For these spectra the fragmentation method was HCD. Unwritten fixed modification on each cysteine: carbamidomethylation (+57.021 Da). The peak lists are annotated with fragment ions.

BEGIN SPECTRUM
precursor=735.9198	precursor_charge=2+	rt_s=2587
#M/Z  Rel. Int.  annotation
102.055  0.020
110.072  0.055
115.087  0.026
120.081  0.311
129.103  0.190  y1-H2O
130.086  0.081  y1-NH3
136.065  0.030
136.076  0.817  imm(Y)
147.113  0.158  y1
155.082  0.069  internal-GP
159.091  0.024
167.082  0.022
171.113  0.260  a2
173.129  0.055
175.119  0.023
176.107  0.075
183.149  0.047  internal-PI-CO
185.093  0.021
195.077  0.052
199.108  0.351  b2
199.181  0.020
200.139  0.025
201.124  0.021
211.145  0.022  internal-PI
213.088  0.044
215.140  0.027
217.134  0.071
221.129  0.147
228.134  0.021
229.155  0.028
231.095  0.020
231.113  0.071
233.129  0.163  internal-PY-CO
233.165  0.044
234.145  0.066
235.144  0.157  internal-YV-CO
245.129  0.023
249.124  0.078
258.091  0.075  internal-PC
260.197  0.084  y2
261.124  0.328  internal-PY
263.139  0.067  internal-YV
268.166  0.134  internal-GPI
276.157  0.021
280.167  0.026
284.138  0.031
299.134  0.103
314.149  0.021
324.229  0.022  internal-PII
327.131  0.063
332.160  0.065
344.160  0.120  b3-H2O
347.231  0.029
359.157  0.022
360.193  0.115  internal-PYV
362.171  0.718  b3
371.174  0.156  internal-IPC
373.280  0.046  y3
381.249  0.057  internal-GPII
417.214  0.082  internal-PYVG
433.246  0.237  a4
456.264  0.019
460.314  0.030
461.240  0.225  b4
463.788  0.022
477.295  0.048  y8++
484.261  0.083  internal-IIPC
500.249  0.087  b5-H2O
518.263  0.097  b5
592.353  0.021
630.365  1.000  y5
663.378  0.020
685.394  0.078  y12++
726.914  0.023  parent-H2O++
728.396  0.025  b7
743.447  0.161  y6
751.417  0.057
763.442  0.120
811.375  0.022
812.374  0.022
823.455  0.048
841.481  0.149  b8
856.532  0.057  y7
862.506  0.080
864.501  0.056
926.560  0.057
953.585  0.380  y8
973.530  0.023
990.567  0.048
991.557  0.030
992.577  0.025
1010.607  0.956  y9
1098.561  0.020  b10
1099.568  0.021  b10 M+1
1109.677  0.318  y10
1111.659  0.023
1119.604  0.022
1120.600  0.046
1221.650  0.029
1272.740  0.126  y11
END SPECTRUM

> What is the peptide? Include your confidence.
1) TPYVGPIIPCILK [firm, 99%]

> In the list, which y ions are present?
y1, y2, y3, y5, y6, y7, y8, y9, y10, y11 and y12.

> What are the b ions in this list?
b2, b3, b4, b5, b7, b8 and b10.